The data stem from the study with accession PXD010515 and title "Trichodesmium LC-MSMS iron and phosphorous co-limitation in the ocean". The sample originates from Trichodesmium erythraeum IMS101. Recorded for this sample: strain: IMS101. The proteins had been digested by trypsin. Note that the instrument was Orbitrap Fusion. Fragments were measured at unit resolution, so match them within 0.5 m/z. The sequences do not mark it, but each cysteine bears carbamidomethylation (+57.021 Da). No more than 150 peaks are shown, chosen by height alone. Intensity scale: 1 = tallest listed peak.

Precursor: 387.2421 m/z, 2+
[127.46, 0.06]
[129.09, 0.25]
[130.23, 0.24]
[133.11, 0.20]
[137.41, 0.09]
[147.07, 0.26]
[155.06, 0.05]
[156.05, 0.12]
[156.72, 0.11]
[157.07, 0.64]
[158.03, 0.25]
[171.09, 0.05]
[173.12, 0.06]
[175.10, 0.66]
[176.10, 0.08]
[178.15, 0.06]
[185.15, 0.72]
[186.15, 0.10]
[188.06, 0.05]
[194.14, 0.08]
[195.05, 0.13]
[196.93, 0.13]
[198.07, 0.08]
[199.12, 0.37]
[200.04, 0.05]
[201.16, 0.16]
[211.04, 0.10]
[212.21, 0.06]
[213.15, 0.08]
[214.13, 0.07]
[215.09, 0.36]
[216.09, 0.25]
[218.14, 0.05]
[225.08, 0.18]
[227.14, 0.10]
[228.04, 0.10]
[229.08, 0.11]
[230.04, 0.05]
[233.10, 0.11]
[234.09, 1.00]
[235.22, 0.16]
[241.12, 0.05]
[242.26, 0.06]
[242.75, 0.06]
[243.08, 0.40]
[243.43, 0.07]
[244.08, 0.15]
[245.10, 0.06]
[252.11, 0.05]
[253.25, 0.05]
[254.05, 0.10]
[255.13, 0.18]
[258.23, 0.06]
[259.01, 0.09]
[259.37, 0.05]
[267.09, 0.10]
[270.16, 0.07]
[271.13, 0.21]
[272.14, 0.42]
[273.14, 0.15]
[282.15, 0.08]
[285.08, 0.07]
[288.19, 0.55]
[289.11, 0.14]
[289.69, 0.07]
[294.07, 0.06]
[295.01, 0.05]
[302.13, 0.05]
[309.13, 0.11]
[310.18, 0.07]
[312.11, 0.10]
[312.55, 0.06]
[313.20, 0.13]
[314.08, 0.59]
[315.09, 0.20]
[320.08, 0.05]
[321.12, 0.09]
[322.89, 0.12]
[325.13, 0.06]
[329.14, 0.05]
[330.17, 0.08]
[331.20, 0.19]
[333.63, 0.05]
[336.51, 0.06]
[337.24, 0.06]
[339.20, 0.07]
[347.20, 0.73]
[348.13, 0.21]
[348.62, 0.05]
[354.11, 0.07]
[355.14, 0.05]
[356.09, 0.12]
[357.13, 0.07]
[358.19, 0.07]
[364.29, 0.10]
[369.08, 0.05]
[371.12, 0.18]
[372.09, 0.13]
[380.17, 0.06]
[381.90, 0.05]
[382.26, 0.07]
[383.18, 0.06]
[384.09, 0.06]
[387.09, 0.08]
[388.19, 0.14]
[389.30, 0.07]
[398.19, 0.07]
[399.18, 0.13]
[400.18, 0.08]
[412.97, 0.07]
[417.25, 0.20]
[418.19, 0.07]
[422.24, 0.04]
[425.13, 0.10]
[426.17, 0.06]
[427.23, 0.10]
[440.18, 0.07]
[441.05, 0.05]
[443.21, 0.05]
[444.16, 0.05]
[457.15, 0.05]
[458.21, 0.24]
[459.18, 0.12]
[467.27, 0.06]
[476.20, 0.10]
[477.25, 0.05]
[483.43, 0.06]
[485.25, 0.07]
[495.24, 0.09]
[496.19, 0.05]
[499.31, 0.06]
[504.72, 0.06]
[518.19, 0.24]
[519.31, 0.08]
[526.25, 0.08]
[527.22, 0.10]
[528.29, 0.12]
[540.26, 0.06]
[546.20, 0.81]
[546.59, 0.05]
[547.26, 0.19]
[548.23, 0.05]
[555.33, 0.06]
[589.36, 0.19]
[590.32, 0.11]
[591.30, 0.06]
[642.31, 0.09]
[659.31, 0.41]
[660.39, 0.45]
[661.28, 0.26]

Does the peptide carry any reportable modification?
No modification to report.

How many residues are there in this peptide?
A total of 7 residues.

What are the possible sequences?
IALEISK
Probability correct: 99%

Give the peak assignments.
234.09 -> y2; 347.20 -> y3; 185.15 -> b2; 157.07 -> a2; 660.39 -> y6; 147.07 -> y1; 129.09 -> y1-18; 589.36 -> y5; 427.23 -> b4; 476.20 -> y4; 330.17 -> y3-17; 270.16 -> a3; 540.26 -> b5

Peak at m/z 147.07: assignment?
m/z 147.07 is identified as y1, representing the last residue (K), charge 1+.

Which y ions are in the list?
y1, y2, y3, y4, y5 and y6.

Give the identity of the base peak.
That peak, m/z 234.09, is y2: the last 2 residues (SK), charge 1+.

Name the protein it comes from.
Lysozyme (Tery_4178, Q10X40), residues 66 to 72.